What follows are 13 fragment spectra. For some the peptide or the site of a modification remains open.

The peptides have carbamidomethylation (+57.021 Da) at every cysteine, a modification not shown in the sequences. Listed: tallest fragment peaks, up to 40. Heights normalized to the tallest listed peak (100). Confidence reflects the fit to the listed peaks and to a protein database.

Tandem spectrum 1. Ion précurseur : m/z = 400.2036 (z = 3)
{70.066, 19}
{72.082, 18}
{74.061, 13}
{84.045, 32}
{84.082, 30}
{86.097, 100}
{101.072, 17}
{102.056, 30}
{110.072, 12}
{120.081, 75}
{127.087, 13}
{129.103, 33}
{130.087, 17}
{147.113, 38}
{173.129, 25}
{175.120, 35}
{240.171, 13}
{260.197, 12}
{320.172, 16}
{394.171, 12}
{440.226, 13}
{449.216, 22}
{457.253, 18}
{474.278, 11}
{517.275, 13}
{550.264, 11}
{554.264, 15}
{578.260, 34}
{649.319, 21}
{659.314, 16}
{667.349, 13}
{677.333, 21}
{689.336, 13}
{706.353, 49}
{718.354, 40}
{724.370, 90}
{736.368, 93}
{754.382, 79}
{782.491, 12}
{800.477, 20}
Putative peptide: RYEEFQK[+43.0058]R (90%)
Fragment assignments:
  84.05 E-H2O immonium
  101.07 Q immonium
  102.06 E immonium
  120.08 F immonium
  175.12 y1
  320.17 b2
  440.23 y6 2+
  449.22 b3
  457.25 y3-NH3
  474.28 y3
  550.26 a4
  578.26 b4

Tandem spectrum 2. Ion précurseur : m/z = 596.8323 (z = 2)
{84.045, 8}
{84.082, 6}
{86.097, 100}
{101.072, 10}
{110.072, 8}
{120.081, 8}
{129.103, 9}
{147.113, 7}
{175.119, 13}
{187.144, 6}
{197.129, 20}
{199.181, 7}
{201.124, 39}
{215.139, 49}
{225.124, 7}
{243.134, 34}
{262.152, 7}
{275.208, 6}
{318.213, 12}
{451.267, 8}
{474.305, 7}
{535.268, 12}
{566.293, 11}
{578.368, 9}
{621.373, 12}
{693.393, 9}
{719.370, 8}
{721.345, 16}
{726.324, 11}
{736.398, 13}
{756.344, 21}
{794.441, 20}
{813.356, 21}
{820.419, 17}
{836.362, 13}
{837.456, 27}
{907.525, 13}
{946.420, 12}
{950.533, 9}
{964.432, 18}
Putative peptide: ELITDFGVK[+43.0058]K (90%)
Fragment assignments:
  84.05 E-H2O immonium
  84.08 K-NH3 immonium
  86.10 L/I immonium
  120.08 F immonium
  129.10 y1-H2O
  147.11 y1
  215.14 a2
  225.12 b2-H2O
  243.13 b2
  318.21 y2
  474.31 y4
  621.37 y5
  736.40 y6
  820.42 y7-NH3
  837.46 y7
  950.53 y8

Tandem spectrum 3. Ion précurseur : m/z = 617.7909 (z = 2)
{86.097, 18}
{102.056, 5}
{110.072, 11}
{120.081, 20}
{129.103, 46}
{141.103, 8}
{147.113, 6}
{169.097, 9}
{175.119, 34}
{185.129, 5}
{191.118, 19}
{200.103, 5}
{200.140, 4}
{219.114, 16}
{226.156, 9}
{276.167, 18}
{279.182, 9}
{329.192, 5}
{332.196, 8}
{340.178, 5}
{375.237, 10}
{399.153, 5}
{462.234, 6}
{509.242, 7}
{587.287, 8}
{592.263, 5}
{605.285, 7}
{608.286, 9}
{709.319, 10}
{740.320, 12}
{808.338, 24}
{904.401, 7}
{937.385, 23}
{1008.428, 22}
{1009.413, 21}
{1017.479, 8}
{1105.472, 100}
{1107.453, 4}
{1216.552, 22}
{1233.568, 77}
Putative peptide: KPAEWCGETR at M+1 (99%)
Fragment assignments:
  102.06 E immonium
  175.12 y1
  226.16 b2
  276.17 y2
  279.18 b3-H2O
  462.23 y4
  608.29 p-H2O 2+
  808.34 y6
  937.39 y7
  1008.43 y8
  1105.47 y9
  1233.57 p

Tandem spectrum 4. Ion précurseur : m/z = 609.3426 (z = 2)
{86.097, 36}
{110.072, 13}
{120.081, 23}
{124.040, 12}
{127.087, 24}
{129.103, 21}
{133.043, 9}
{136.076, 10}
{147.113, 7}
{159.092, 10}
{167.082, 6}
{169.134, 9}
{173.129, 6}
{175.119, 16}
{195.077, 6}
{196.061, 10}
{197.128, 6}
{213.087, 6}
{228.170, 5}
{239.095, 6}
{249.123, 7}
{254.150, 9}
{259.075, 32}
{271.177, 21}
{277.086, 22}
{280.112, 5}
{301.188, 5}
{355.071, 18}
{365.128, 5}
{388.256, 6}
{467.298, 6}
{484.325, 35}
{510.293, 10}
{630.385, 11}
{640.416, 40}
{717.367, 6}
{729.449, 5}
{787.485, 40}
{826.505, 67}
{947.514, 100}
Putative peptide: VK[+43.0058]CFGVPLVR (85%) or anything else (15%)
Fragment assignments:
  86.10 L/I immonium
  120.08 F immonium
  133.04 C(cam) immonium
  169.13 int(VP-CO)
  175.12 y1
  197.13 int(VP)
  254.15 b2-NH3
  271.18 b2
  365.13 int(CFG)
  467.30 y4-NH3
  484.33 y4
  640.42 y6
  787.49 y7
  947.51 y8

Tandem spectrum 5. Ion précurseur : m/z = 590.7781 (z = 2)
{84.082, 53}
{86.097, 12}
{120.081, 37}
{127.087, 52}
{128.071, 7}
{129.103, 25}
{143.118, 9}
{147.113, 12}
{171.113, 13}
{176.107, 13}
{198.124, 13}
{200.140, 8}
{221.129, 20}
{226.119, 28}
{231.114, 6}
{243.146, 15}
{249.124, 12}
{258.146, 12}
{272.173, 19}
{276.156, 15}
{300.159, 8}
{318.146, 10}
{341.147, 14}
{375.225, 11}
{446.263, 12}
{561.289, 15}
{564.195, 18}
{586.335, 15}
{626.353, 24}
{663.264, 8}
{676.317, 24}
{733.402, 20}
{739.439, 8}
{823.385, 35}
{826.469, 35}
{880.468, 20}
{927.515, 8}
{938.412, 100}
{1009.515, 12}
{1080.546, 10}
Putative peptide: AK[+43.0058]DFDDAVEK (90%)
Fragment assignments:
  84.08 K-NH3 immonium
  120.08 F immonium
  129.10 y1-H2O
  143.12 int(AV-CO)
  147.11 y1
  171.11 int(AV)
  226.12 b2-NH3
  243.15 b2
  258.15 y2-H2O
  276.16 y2
  341.15 b3-NH3
  375.23 y3
  446.26 y4
  561.29 y5
  676.32 y6
  823.39 y7
  938.41 y8

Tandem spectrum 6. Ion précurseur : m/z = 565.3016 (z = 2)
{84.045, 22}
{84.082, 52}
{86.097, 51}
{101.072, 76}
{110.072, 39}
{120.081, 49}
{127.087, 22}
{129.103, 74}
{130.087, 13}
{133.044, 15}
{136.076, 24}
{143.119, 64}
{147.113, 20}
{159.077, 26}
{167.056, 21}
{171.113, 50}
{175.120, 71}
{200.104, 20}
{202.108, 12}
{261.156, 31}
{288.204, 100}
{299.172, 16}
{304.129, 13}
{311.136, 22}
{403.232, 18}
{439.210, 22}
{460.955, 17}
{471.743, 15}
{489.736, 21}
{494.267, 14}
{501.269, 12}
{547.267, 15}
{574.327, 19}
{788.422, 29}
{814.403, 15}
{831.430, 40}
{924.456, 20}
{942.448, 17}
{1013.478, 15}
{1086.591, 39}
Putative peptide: VAQEQK[+43.0058]DLR (90%)
Fragment assignments:
  84.05 E-H2O immonium
  86.10 L/I immonium
  101.07 Q immonium
  143.12 a2
  171.11 b2
  175.12 y1
  288.20 y2
  299.17 b3
  403.23 y3
  471.74 y7-NH3 2+
  574.33 y4
  814.40 y6-NH3
  831.43 y6

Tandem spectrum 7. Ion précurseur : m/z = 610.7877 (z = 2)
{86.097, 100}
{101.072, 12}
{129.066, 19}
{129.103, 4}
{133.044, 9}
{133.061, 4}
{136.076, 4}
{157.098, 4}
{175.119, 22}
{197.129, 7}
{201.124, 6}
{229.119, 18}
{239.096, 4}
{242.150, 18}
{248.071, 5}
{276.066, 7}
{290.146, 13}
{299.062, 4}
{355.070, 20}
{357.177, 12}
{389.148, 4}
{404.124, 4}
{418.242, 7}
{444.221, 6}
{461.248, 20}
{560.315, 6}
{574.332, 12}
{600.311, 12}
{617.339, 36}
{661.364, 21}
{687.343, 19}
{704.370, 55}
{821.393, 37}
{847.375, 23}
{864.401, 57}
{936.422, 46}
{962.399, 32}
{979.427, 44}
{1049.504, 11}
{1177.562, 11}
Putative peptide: GALDCSGVK[+43.0058]DR (90%)
Fragment assignments:
  86.10 L/I immonium
  101.07 a2
  129.07 b2
  129.10 int(GV-CO)
  133.04 C(cam) immonium
  157.10 int(GV)
  175.12 y1
  201.12 int(LD-CO)
  229.12 int(LD)
  242.15 b3
  248.07 int(CS)
  276.07 int(DC)
  290.15 y2
  357.18 b4
  389.15 int(LDC)
  444.22 y3-NH3
  461.25 y3
  560.32 y4
  600.31 y5-NH3
  617.34 y5
  687.34 y6-NH3
  704.37 y6
  847.38 y7-NH3
  864.40 y7
  962.40 y8-NH3
  979.43 y8

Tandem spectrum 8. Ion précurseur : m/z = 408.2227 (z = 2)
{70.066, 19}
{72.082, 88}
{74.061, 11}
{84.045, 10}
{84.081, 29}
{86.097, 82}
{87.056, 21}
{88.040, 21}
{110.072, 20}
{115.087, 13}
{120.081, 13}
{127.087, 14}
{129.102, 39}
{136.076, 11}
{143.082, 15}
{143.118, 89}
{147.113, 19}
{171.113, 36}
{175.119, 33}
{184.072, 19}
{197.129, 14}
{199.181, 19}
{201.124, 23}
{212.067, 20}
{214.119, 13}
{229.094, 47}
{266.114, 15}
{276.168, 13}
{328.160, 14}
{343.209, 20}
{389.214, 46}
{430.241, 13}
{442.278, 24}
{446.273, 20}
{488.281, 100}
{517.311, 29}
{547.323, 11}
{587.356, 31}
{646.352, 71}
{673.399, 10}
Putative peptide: NNVVVS[+27.9949]R (90%)
Fragment assignments:
  72.08 V immonium
  87.06 a1
  175.12 y1
  212.07 b2-NH3
  229.09 b2
  328.16 b3
  389.21 y3
  488.28 y4
  587.36 y5

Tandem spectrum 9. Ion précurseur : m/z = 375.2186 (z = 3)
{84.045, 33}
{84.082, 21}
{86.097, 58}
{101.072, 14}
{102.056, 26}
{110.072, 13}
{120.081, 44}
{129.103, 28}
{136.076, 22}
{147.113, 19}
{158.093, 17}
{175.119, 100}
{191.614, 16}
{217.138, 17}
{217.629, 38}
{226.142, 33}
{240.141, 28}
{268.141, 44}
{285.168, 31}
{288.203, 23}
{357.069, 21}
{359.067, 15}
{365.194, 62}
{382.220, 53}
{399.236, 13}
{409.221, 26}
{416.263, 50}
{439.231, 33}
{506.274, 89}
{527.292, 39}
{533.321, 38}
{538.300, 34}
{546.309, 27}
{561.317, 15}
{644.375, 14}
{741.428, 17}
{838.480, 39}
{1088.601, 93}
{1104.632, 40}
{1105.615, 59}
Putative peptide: QRPPVEQLR at M+1 (99%)
Fragment assignments:
  84.05 E-H2O immonium
  86.10 L/I immonium
  101.07 a1
  102.06 E immonium
  158.09 y1-NH3
  175.12 y1
  191.61 b3 2+
  240.14 b4 2+
  268.14 b2-NH3
  285.17 b2
  288.20 y2
  365.19 b3-NH3
  382.22 b3
  399.24 y3-NH3
  409.22 b7-H2O 2+
  416.26 y3
  527.29 y4-H2O
  561.32 b5-NH3
  644.38 y5
  741.43 y6
  838.48 y7

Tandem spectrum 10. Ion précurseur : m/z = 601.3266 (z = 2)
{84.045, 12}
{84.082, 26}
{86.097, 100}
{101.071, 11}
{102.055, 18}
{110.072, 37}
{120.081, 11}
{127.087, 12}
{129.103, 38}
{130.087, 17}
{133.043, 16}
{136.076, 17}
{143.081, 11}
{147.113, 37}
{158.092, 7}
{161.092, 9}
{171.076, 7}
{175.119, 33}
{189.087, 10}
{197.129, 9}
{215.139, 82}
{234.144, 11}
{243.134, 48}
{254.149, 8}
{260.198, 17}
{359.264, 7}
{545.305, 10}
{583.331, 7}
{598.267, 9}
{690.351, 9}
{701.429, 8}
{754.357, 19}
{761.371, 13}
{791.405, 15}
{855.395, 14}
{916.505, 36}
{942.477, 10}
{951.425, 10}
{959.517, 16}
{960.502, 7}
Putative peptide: LEEEGNK[+43.0058]VLK (90%)
Fragment assignments:
  84.05 E-H2O immonium
  84.08 K-NH3 immonium
  86.10 L/I immonium
  102.06 E immonium
  129.10 y1-H2O
  130.09 y1-NH3
  147.11 y1
  215.14 a2
  243.13 b2
  260.20 y2
  359.26 y3
  701.43 y6
  959.52 y8

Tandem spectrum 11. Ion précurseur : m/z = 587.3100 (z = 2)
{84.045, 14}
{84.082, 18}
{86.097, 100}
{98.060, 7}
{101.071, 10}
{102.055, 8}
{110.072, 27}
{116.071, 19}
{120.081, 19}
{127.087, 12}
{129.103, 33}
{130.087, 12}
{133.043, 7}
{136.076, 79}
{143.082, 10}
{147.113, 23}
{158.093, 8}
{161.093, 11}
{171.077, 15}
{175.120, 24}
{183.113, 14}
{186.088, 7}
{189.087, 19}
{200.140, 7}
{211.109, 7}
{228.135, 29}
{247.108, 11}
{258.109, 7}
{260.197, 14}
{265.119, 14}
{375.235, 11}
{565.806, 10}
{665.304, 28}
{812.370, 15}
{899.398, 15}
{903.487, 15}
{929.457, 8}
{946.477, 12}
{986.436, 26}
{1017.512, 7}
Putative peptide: LNDAEK[+43.0058]AELK (40%) or anything else (60%)
Fragment assignments:
  84.05 E-H2O immonium
  84.08 K-NH3 immonium
  86.10 L/I immonium
  102.06 E immonium
  129.10 y1-H2O
  130.09 y1-NH3
  147.11 y1
  200.14 a2
  211.11 b2-NH3
  228.14 b2
  260.20 y2
  929.46 y8-NH3
  946.48 y8

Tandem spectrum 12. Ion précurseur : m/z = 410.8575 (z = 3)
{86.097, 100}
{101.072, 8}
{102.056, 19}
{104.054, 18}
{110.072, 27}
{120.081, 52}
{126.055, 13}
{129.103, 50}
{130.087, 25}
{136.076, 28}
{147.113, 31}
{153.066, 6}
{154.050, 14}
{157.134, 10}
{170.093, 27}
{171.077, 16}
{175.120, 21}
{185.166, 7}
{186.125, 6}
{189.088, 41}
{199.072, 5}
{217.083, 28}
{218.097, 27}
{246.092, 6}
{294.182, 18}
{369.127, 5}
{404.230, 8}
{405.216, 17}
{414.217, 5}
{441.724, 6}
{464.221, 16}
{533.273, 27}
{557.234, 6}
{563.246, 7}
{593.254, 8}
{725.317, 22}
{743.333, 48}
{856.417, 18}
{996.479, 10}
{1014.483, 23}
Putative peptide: SESAIPAEQFK + an aluminium ion in place of three protons (+23.958 Da) (site open) (90%)
Fragment assignments:
  86.10 L/I immonium
  101.07 Q immonium
  102.06 E immonium
  120.08 F immonium
  129.10 y1-H2O
  130.09 y1-NH3
  147.11 y1
  189.09 a2
  199.07 b2-H2O
  217.08 b2
  294.18 y2
  404.23 y3-H2O
  405.22 y3-NH3
  557.23 y4-H2O
  725.32 y6-H2O
  743.33 y6
  856.42 y7
  996.48 y9-H2O
  1014.48 y9

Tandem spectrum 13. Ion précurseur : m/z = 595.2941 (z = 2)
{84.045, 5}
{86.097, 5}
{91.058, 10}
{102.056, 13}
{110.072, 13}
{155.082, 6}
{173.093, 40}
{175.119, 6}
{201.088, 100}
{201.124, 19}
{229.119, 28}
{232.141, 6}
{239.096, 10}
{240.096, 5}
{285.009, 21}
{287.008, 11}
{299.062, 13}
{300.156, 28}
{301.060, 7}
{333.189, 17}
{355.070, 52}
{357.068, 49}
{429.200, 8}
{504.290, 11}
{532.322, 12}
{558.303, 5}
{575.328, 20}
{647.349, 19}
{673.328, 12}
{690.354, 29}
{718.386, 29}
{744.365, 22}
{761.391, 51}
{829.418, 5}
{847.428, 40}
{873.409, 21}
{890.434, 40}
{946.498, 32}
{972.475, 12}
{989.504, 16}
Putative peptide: AEVEADAK[+43.0058]TGR (90%)
Fragment assignments:
  84.05 E-H2O immonium
  102.06 E immonium
  173.09 a2
  175.12 y1
  201.09 b2
  201.12 int(EV-CO)
  229.12 int(EV)
  232.14 y2
  300.16 b3
  333.19 y3
  429.20 b4
  504.29 y4
  558.30 y5-NH3
  575.33 y5
  673.33 y6-NH3
  690.35 y6
  744.37 y7-NH3
  761.39 y7
  873.41 y8-NH3
  890.43 y8
  972.48 y9-NH3
  989.50 y9

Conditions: Sample source (organism): Enterobacter cloacae. Proteins were proteolysed with trypsin. Measured on Q Exactive Plus. Processing: isotope clusters collapsed and converted to charge 1; other peaks left as measured.